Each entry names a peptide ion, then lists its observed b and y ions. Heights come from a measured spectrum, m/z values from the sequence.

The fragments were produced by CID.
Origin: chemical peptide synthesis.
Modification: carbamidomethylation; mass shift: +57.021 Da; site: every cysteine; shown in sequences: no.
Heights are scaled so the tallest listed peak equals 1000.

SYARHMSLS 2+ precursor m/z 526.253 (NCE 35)
473.732 = 1000 (b8^2+)
417.190 = 520 (b7^2+)
746.340 = 160 (b6)
801.404 = 130 (y7)
833.372 = 100 (b7)
615.300 = 90 (b5)
373.674 = 80 (b6^2+)
482.737 = 70 (y8^2+)
478.241 = 60 (b4)
401.205 = 50 (y7^2+)
730.366 = 40 (y6)
219.134 = 30 (y2)
437.206 = 30 (y4)
574.265 = 30 (y5)
251.103 = 20 (b2)
946.456 = 20 (b8)
306.166 = 10 (y3)

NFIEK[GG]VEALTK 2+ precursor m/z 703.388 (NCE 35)
1031.573 = 1000 (y8)
646.366 = 990 (y10^2+)
572.832 = 860 (y9^2+)
1144.657 = 610 (y9)
660.393 = 520 (y6)
902.531 = 490 (y7)
561.324 = 460 (y5)
375.203 = 430 (b3)
432.282 = 380 (y4)
523.269 = 240 (b8^2+)
1045.531 = 220 (b8)
262.119 = 200 (b2)
845.452 = 180 (b6)
974.494 = 160 (b7)
1158.615 = 160 (b9)
423.229 = 150 (b6^2+)
248.160 = 140 (y2)
361.245 = 140 (y3)
746.383 = 120 (b5)
1259.663 = 120 (b10)
504.245 = 80 (b4)
516.290 = 80 (y8^2+)
451.769 = 50 (y7^2+)
630.335 = 20 (b10^2+)
330.700 = 10 (y6^2+)

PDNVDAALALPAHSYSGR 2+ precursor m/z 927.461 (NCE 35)
874.417 = 1000 (y8)
987.501 = 340 (y9)
1058.538 = 330 (y10)
1171.622 = 190 (y11)
821.421 = 160 (y16^2+)
867.421 = 140 (b9)
980.505 = 140 (b10)
541.225 = 110 (b5)
1313.696 = 110 (y13)
1242.659 = 90 (y12)
796.384 = 80 (b8)
569.268 = 60 (y5)
683.299 = 60 (b7)
426.198 = 50 (b4)
706.327 = 50 (y6)
1428.723 = 50 (y14)
1285.654 = 40 (b13)
327.130 = 30 (b3)
612.262 = 30 (b6)
768.378 = 30 (b15^2+)
777.364 = 30 (y7)
482.236 = 20 (y4)
714.865 = 20 (y14^2+)
764.399 = 20 (y15^2+)
878.934 = 20 (y17^2+)

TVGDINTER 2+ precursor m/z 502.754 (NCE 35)
804.385 = 1000 (y7)
201.123 = 230 (b2)
519.252 = 100 (y4)
632.336 = 80 (y5)
373.172 = 40 (b4)
452.230 = 40 (y8^2+)
486.256 = 40 (b5)
747.363 = 30 (y6)
405.209 = 20 (y3)
258.145 = 10 (b3)
402.696 = 10 (y7^2+)

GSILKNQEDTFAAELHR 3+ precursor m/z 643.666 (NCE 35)
625.342 = 1000 (y5)
696.379 = 440 (y6)
554.305 = 230 (y4)
843.447 = 220 (y7)
594.786 = 170 (y10^2+)
892.968 = 170 (y15^2+)
425.262 = 160 (y3)
877.939 = 160 (b16^2+)
752.868 = 150 (b14^2+)
530.265 = 140 (y9^2+)
543.775 = 140 (b10^2+)
617.309 = 140 (b11^2+)
715.837 = 140 (y12^2+)
870.468 = 130 (b8)
499.324 = 120 (b5)
472.751 = 110 (y8^2+)
613.367 = 110 (b6)
836.426 = 110 (y14^2+)
348.693 = 100 (y6^2+)
312.178 = 90 (y2)
422.227 = 90 (y7^2+)
1086.543 = 90 (b10)
313.174 = 70 (y5^2+)
688.346 = 70 (b13^2+)
741.425 = 70 (b7)
985.495 = 70 (b9)
944.495 = 60 (y8)
1059.522 = 60 (y9)
652.828 = 50 (b12^2+)
493.251 = 40 (b9^2+)
658.815 = 40 (y11^2+)
779.884 = 40 (y13^2+)
809.410 = 40 (b15^2+)
1233.611 = 40 (b11)
258.145 = 30 (b3)
371.229 = 30 (b4)
435.738 = 30 (b8^2+)
277.656 = 20 (y4^2+)
307.187 = 20 (b6^2+)
1304.648 = 20 (b12)
250.166 = 10 (b5^2+)
936.484 = 10 (y16^2+)

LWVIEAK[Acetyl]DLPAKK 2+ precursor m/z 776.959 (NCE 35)
1041.594 = 1000 (y9)
1154.678 = 870 (y10)
443.298 = 750 (y4)
556.382 = 710 (y5)
912.551 = 660 (y8)
997.535 = 650 (b8)
627.377 = 610 (y11^2+)
300.171 = 590 (b2)
1253.746 = 530 (y11)
1110.619 = 490 (b9)
841.514 = 460 (y7)
399.239 = 450 (b3)
671.409 = 350 (y6)
720.417 = 250 (y12^2+)
712.403 = 230 (b6)
882.508 = 200 (b7)
1406.804 = 200 (b12)
512.323 = 150 (b4)
641.366 = 140 (b5)
577.843 = 110 (y10^2+)
275.208 = 80 (y2)
1278.709 = 80 (b11)
456.779 = 50 (y8^2+)
346.245 = 40 (y3)
499.271 = 40 (b8^2+)
521.301 = 30 (y9^2+)
604.340 = 30 (b10^2+)
703.906 = 30 (b12^2+)
421.261 = 20 (y7^2+)
1207.672 = 20 (b10)
336.208 = 10 (y6^2+)

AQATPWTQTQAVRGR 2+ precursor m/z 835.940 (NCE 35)
650.349 = 1000 (y11^2+)
1283.638 = 567 (b12)
736.392 = 467 (y13^2+)
800.421 = 433 (y14^2+)
700.873 = 400 (y12^2+)
1299.692 = 333 (y11)
720.373 = 200 (b13^2+)
1496.760 = 200 (b14)
558.347 = 167 (y5)
686.406 = 167 (y6)
1439.739 = 167 (b13)
508.783 = 133 (y9^2+)
756.367 = 133 (b7)
787.453 = 133 (y7)
458.260 = 100 (y8^2+)
487.310 = 100 (y4)
601.823 = 100 (y10^2+)
655.320 = 100 (b6)
1016.560 = 100 (y9)
1184.569 = 100 (b11)
271.140 = 67 (b3)
372.188 = 67 (b4)
388.242 = 67 (y3)
469.241 = 67 (b5)
748.884 = 67 (b14^2+)
915.512 = 67 (y8)
1471.776 = 67 (y13)
394.230 = 33 (y7^2+)
985.474 = 33 (b9)
1202.639 = 33 (y10)

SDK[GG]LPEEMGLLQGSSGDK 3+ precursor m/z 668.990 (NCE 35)
550.247 = 1000 (y6)
558.288 = 710 (b4)
728.361 = 560 (b12^2+)
457.217 = 450 (b7^2+)
724.340 = 410 (y14^2+)
607.790 = 380 (b10^2+)
791.389 = 380 (y8)
929.928 = 380 (b17^2+)
678.305 = 310 (y7)
872.415 = 290 (b16^2+)
551.248 = 280 (b9^2+)
493.225 = 240 (y5)
800.388 = 220 (b14^2+)
756.872 = 180 (b13^2+)
406.193 = 160 (y4)
901.951 = 160 (y16^2+)
780.882 = 150 (y15^2+)
961.495 = 130 (y10)
396.198 = 110 (y8^2+)
445.204 = 110 (b3)
655.341 = 110 (b5)
843.904 = 110 (b15^2+)
546.771 = 100 (y11^2+)
319.161 = 90 (y3)
522.737 = 90 (b8^2+)
262.140 = 80 (y2)
481.251 = 80 (y10^2+)
913.426 = 80 (b7)
904.473 = 70 (y9)
1044.467 = 60 (b8)
1092.535 = 60 (y11)
1214.572 = 60 (b10)
339.656 = 50 (y7^2+)
611.293 = 50 (y12^2+)
784.384 = 50 (b6)
452.740 = 40 (y9^2+)
1101.488 = 30 (b9)
328.174 = 20 (b5^2+)
1327.656 = 20 (b11)

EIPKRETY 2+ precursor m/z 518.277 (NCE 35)
397.214 = 1000 (y6^2+)
793.420 = 281 (y6)
427.740 = 125 (b7^2+)
453.756 = 125 (y7^2+)
568.273 = 47 (y4)
182.081 = 31 (y1)
243.134 = 31 (b2)
377.216 = 16 (b6^2+)
696.367 = 16 (y5)

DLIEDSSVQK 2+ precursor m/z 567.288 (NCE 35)
792.373 = 1000 (y7)
453.232 = 490 (y8^2+)
905.457 = 480 (y8)
229.118 = 300 (b2)
663.331 = 290 (y6)
342.202 = 270 (b3)
471.245 = 140 (b4)
548.304 = 120 (y5)
987.463 = 100 (b9)
461.272 = 90 (y4)
673.304 = 70 (b6)
859.404 = 70 (b8)
586.272 = 50 (b5)
275.171 = 40 (y2)
374.240 = 40 (y3)
509.774 = 40 (y9^2+)
760.336 = 30 (b7)

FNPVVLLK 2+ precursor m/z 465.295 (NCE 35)
668.471 = 1000 (y6)
262.119 = 460 (b2)
334.739 = 180 (y6^2+)
373.281 = 30 (y3)
391.760 = 20 (y7^2+)
472.349 = 20 (y4)
260.197 = 10 (y2)
571.418 = 10 (y5)
670.392 = 10 (b6)
782.513 = 10 (y7)